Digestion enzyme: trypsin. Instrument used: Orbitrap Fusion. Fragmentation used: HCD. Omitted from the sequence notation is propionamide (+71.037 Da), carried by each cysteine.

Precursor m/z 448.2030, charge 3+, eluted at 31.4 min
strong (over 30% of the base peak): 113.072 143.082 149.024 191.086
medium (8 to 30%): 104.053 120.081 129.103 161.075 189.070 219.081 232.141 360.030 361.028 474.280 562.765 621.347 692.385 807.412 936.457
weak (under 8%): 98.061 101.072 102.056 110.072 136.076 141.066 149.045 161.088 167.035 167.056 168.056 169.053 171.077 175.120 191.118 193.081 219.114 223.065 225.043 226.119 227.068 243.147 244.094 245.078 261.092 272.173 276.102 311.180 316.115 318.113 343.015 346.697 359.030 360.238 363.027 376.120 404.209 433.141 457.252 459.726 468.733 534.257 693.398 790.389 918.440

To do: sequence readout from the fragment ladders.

Precursor record: m/z 448.2030 | charge 3+ | neutral mass 1341.587 Da.

The y ladder begins at 19.018 (water plus a proton) and is read from the C-terminus:
y1 175.120: +156.102 = R
y2 232.141: +57.021 = G
y3 360.238: +128.097 = K
y4 474.280: +114.042 = N
y5 621.347: +147.067 = F
y6 692.385: +71.038 = A
y7 807.412: +115.027 = D
y8 936.457: +129.045 = E
From the end of the y ladder to the whole peptide (MH+): 406.14 = an unresolved gap

b ladder, starting at 1.007 for a proton, read from the N-terminus:
b2 219.081: +218.074 = a mass that would fit A + M(+15.99), or M + S
b3 276.102: +57.021 = G

From b 276.102, y 936.457 and the neutral mass: 131.04 = M

Putting the steps together: [218.074 Da]GMEDAFNKGR. This is not a full sequence.

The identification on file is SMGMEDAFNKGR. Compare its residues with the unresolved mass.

218.074 = SM (calculated 218.073)
Peptide mass: 1341.581 Da (calculated).

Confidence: 99%
Ions assigned: E immonium at 102.056, M immonium at 104.053, F immonium at 120.081, internal-MG-CO at 161.075, y1 at 175.120, internal-MG at 189.070, a2 at 191.086, internal-AF-CO at 191.118, b2 at 219.081, internal-AF at 219.114, internal-ED-H2O at 227.068, y2 at 232.141, internal-NK at 243.147, internal-ED at 245.078, internal-ME at 261.092, b3 at 276.102, y5++ at 311.180, internal-EDA at 316.115, internal-GME at 318.113, y6++ at 346.697, y3 at 360.238, internal-MED at 376.120, y7++ at 404.209, internal-GMED at 433.141, y4-NH3 at 457.252, y8-H2O++ at 459.726, y8++ at 468.733, y4 at 474.280, y9++ at 534.257, y10++ at 562.765, y5 at 621.347, y6 at 692.385, y7-NH3 at 790.389, y7 at 807.412, y8-H2O at 918.440, y8 at 936.457